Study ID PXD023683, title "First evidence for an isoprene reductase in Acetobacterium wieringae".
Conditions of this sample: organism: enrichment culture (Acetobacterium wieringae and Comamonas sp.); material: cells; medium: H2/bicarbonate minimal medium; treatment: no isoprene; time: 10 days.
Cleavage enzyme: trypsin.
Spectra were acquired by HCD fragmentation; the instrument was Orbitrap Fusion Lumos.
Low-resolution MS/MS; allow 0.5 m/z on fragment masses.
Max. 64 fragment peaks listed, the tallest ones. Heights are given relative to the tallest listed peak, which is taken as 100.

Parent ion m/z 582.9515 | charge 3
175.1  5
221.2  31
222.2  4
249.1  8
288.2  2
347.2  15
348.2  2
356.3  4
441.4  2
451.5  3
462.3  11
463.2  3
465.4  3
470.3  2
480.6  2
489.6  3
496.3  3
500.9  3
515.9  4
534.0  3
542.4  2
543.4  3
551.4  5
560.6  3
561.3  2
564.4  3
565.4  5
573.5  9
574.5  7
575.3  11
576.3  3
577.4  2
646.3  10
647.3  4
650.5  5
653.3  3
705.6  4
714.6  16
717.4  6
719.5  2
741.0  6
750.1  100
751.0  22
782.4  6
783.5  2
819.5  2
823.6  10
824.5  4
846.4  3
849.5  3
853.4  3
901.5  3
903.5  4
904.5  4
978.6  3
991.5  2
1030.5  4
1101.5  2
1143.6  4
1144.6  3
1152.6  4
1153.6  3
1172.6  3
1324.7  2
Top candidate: TFAQRPAEEAAIDGDR (99%)
Monoisotopic mass: 1745.8333 Da
Error: -0.3 ppm
Share of listed intensity explained: 64%
Bonds covered: 12 of 15
Observed mass: 1745.833 Da
Interpreted peaks: 175.1 = y1, 221.2 = a2, 249.1 = b2, 288.2 = y5 2+, 347.2 = y3, 451.5 = b8 2+, 462.3 = y4, 463.2 = y4 isotope, 515.9 = b9 2+, 551.4 = b10 2+, 575.3 = y5, 646.3 = y6, 647.3 = y6 isotope, 650.5 = y12 2+, 714.6 = y13 2+, 717.4 = y7, 750.1 = y14 2+, 823.6 = y15 2+, 846.4 = y8, 901.5 = b8, 1030.5 = b9, 1101.5 = b10, 1143.6 = y11, 1144.6 = y11 isotope, 1172.6 = b11